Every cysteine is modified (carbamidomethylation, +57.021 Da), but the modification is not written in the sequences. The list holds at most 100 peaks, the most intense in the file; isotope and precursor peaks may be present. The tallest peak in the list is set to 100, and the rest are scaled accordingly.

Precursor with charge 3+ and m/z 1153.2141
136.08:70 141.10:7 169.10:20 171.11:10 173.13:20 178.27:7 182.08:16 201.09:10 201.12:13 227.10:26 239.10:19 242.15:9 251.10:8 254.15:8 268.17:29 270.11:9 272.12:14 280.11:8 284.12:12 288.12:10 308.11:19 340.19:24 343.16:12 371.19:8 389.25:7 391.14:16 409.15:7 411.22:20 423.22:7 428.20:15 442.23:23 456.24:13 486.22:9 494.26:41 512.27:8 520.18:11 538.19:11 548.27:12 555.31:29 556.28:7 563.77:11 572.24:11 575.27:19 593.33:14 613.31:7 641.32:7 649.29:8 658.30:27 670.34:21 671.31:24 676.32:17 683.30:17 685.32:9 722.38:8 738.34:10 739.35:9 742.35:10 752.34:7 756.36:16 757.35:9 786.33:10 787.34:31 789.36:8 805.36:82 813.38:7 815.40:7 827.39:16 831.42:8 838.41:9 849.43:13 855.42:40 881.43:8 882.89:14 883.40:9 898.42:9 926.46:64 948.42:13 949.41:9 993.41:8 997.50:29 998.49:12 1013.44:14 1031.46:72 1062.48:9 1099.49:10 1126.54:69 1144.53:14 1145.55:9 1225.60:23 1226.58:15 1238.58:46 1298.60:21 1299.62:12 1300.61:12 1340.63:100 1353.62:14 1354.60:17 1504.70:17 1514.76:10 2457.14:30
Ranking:
1) VAAEAIDGQAAEVDYIGMPAVCFTEPELATVGY: 99%
PTMs: only the fixed ones; Chemical formula: C153H233N35O52S2; Monoisotopic mass: 3456.6105 Da; Cleavages seen: 16 of 32; Precursor neutral mass: 3456.620 Da; Order not fixed by the main ion series: V1-A2, G8-Q9, Y15-C22, F23-E25, P26-V31
Ions assigned:
ion	m/z
imm(Y)	136.08
b2	171.11
y1	182.08
y2	239.10
b3	242.15
int PAV	268.17
int AAE	272.12
int PEL	340.19
int AAEA	343.16
b4	371.19
int CFT-H2O	391.14
int CFT	409.15
int PELA	411.22
int PAVC	428.20
b5	442.23
int PELAT	512.27
int CFTE	538.19
b6	555.31
int PAVCF	575.27
b7	670.34
y8-H2O	831.42
y8	849.43
b9	855.42
b10	926.46
b11	997.50
b12	1126.54
b13	1225.60
y11	1226.58
b14	1340.63

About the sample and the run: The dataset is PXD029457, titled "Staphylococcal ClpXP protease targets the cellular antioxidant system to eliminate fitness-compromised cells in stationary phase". The material is from Staphylococcus aureus. Protease for the digest: trypsin. Instrument = Orbitrap Fusion Lumos.